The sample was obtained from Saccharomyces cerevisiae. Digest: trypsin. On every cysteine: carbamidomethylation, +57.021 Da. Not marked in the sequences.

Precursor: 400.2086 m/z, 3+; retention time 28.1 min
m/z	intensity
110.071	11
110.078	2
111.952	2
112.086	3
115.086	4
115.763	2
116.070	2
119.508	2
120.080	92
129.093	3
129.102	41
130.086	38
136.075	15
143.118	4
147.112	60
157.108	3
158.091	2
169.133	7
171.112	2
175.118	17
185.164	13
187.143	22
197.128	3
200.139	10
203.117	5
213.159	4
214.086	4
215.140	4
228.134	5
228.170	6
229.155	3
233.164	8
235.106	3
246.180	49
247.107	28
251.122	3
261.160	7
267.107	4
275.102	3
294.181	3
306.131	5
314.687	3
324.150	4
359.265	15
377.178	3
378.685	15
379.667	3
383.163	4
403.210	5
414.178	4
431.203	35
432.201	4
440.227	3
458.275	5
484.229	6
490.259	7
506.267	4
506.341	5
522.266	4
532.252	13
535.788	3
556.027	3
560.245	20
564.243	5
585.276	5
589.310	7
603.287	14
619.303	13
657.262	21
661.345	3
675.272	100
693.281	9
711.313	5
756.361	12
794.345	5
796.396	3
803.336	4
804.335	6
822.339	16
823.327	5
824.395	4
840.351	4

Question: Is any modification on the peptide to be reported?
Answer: None to report.

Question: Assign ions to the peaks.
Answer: 112.086 is R-NH3 immonium, 120.080 is F immonium, 129.102 is y1-H2O, 130.086 is y1-NH3, 136.075 is Y immonium, 147.112 is y1, 185.164 is int(IV-CO), 213.159 is int(IV), 228.170 is y2-H2O, 229.155 is y2-NH3, 233.164 is int(FI-CO), 246.180 is y2, 261.160 is int(FI), 275.102 is b2-H2O, 359.265 is y3, 431.203 is b3-H2O, 560.245 is b4-H2O, 564.243 is int(YRED), 675.272 is b5-H2O, 693.281 is b5, 822.339 is b6-H2O, 823.327 is b6-NH3, 840.351 is b6

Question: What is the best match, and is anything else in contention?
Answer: EYREDFIVK
Reliability: 99%
Other candidates: none found
Probable second peptide in the scan: TLNIHELSDR [z=3] - 175.118 is y1, 215.140 is b2, 377.178 is y3, 490.259 is y4, 619.303 is y5, 756.361 is y6